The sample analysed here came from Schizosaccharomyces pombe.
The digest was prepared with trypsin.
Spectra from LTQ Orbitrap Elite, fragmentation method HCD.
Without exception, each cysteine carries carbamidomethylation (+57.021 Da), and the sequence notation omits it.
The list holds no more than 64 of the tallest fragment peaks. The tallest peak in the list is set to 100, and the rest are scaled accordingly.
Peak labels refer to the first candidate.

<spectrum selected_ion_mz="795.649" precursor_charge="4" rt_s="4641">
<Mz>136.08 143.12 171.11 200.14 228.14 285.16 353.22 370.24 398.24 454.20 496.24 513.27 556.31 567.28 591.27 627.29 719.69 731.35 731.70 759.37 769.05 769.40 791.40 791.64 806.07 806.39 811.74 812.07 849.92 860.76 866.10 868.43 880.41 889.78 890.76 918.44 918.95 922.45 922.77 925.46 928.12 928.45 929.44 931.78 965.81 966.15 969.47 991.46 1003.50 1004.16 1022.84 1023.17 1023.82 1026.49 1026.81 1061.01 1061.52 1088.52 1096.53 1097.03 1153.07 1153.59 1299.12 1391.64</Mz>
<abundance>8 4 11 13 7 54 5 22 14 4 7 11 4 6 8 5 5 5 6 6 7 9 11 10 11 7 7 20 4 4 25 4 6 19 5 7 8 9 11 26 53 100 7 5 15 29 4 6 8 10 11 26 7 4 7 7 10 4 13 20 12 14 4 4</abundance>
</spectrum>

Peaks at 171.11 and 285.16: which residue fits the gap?
It works out to 114.05, which fits asparagine (N) (residue mass 114.04).

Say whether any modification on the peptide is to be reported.
No modifications to list.

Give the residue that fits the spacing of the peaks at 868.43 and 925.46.
The residue mass of glycine (G) is 57.02, which matches the gap of 57.03.

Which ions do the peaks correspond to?
- 136.08: imm. Y
- 143.12: a2
- 171.11: b2
- 200.14: internal NI-CO
- 228.14: internal NI
- 285.16: b3
- 370.24: a4
- 398.24: b4
- 496.24: b5-NH3
- 513.27: b5
- 567.28: b6-NH3
- 627.29: y5
- 731.35: y19^3
- 769.05: y20^3
- 791.40: precursor-NH3^4
- 791.64: precursor-NH3^4 iso1
- 811.74: y21^3
- 812.07: y21^3 iso1
- 849.92: y14^2
- 866.10: y22^3
- 868.43: y7
- 889.78: y23^3
- 918.44: y15^2
- 918.95: y15^2 iso1
- 925.46: y8
- 928.12: y24^3
- 928.45: y24^3 iso1
- 965.81: y25^3
- 966.15: y25^3 iso1
- 1003.50: y17^2
- 1022.84: y27^3
- 1023.17: y27^3 iso1
- 1061.01: y18^2
- 1096.53: y19^2
- 1097.03: y19^2 iso1
- 1153.07: y20^2

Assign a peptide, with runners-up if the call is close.
1) LGNIDAYQLADGLHYIFNHVGQLTGMYR 99%

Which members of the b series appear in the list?
b2, b3, b4 and b5.

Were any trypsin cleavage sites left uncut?
No site was missed.

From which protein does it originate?
Pre-mRNA-splicing factor spp42 (spp42, O14187), residues 589 to 616.